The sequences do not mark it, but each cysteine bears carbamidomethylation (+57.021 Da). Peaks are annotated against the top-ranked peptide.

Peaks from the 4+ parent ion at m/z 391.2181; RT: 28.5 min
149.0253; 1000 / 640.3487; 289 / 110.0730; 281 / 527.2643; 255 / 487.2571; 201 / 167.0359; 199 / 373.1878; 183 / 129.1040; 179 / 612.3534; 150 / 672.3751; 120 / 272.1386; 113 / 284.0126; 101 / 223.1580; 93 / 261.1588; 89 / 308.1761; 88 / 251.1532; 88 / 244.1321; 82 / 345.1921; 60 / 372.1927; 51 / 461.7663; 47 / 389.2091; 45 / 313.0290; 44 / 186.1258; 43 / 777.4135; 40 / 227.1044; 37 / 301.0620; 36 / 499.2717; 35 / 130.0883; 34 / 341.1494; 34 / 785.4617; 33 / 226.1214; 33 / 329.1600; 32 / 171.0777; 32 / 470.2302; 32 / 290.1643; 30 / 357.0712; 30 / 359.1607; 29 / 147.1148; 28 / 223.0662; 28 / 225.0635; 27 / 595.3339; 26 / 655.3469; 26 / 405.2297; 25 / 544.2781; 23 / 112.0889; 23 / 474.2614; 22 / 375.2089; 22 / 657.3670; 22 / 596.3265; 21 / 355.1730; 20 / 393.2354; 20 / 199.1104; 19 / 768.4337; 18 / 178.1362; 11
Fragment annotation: {"110.0730": "imm(H)", "112.0889": "imm(R-17)", "129.1040": "y1-18", "130.0883": "y1-17", "147.1148": "y1", "186.1258": "internal GK", "199.1104": "internal TP", "223.1580": "internal LH-28", "227.1044": "internal PE", "244.1321": "y4^2+", "251.1532": "internal LH", "261.1588": "y2", "272.1386": "b2", "308.1761": "internal GLH", "341.1494": "internal PEN", "345.1921": "a3", "355.1730": "b3-18", "372.1927": "y3-18", "373.1878": "b3", "389.2091": "b7^2+", "393.2354": "y7^2+", "405.2297": "internal PGLH", "461.7663": "y8^2+", "470.2302": "y4-17", "474.2614": "b9^2+", "487.2571": "y4", "499.2717": "a5", "527.2643": "b5", "612.3534": "a6", "640.3487": "b6", "655.3469": "y6-17", "672.3751": "y6", "768.4337": "y7-17", "777.4135": "b7", "785.4617": "y7"}
Suggested sequence: RDTPGLHIGKPENK
P(correct): 99%
Elemental formula: C67H112N22O21; Theoretical neutral mass: 1560.8372 Da; Explained intensity: 62%; Bonds covered: 10 of 13; Protein match: Short/branched chain specific acyl-CoA dehydrogenase, mitochondrial (ACADSB, P45954)

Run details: Sampled organism(s): Homo sapiens. Peptides were fragmented with HCD.